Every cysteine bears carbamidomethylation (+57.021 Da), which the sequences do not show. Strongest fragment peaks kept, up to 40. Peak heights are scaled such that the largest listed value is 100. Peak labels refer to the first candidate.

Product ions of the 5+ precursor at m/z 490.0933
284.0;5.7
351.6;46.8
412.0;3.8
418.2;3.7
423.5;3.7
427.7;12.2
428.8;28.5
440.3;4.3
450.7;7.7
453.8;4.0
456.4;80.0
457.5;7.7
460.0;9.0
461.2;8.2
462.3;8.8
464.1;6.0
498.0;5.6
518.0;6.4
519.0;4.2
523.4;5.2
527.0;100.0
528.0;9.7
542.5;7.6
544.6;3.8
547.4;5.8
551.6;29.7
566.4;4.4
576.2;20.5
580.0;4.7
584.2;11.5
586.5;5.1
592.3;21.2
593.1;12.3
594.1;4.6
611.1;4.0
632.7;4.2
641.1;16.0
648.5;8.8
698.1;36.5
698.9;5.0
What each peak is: 428.8 [y7(2+)], 527.0 [y9(2+) +PV], 576.2 [y10(2+) +V], 592.3 [b10(2+)], 648.5 [b11(2+) +L], 698.1 [b12(2+) +V]
Candidate: DENLKKNIKVLVPVNEKPQKL
Certainty: 90%
Competing matches: -
Mods: none | Error: -0.7 ppm | Backbone bonds with an ion: 4 of 20 | Protein match: Putative glutamate--cysteine ligase regulatory subunit (SPCC737.06c, O94246) | Location: 53-73 | Measured neutral mass: 2445.430 Da | Stretches of unproven order: D1-V10, P13-V14, N15-L21

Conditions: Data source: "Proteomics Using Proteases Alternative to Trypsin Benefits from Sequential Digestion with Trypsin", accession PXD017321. The sample under study is from Schizosaccharomyces pombe OY26. Sample details: strain: oy26; material: whole cell lysate; extract: in-gel digest with AspN. For digestion, Asp-N was used. These are CID spectra acquired on LTQ Orbitrap Elite. Fragment m/z values are accurate only to about 0.5.